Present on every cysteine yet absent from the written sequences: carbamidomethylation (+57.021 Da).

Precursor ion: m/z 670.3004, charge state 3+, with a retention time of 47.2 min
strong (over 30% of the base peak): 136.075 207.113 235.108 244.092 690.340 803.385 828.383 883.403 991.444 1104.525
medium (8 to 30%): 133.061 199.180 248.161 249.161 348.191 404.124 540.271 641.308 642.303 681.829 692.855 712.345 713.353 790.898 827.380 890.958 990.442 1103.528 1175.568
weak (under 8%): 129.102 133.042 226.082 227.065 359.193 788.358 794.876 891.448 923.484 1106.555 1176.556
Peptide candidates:
* DQCPEPCRFNAVCLSR, probability 0.60
* something else, probability 0.40
Observed mass: 2007.879 Da
Fragment ions:
690.34  y11^2+
803.39  y13^2+
883.40  y14^2+
244.09  b2
404.12  b3
681.83  y11-NH3^2+
794.88  y13-NH3^2+
226.08  b2-H2O
227.07  b2-NH3
133.04  imm. C(cam)
Likely interfering peptide: YALYDATYETK (2+), giving b2 235.11, y2 248.16, b3 348.19, y7 827.38, y8 990.44, y9 1103.53

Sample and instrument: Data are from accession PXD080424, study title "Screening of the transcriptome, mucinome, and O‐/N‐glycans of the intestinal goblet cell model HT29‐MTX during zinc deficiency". Sampled organism(s): Homo sapiens. The sample was digested using trypsin. Acquisition details: instrument Orbitrap Eclipse, fragmentation HCD.